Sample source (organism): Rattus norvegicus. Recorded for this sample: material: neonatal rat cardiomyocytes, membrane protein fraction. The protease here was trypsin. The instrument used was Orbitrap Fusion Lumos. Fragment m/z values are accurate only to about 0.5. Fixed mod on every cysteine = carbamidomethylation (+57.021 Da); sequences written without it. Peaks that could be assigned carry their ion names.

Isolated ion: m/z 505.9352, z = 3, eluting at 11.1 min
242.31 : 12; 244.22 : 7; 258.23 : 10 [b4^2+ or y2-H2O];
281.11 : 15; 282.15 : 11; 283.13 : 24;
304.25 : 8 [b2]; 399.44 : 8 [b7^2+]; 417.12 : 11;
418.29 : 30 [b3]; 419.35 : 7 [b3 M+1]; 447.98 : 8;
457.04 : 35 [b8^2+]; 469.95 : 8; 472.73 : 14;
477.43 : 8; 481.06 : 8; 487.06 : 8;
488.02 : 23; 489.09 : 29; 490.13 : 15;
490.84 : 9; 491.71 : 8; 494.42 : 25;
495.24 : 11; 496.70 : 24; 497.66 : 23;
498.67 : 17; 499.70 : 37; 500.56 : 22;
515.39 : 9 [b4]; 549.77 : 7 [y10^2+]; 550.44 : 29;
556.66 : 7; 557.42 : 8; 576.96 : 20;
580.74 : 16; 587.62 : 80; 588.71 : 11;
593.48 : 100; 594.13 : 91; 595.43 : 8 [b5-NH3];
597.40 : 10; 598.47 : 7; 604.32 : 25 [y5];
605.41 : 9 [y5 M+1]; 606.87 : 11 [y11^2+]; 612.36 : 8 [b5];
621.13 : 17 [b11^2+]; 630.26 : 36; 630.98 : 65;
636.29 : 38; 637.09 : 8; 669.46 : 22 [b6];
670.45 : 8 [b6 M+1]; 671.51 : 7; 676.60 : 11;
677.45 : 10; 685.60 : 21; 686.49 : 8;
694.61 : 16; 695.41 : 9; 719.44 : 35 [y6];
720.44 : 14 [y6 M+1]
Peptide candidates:
- FRNPPGKDSLQEK, 0.99
Mods: none
Elemental formula: C66H106N20O21
Calculated mass: 1514.7841 Da
Intensity explained: 22%
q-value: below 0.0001
Protein: Cell cycle control protein 50A (Tmem30a, Q6AY41)
Residues whose order the peaks leave open: F1-R2, S9-Q11, E12-K13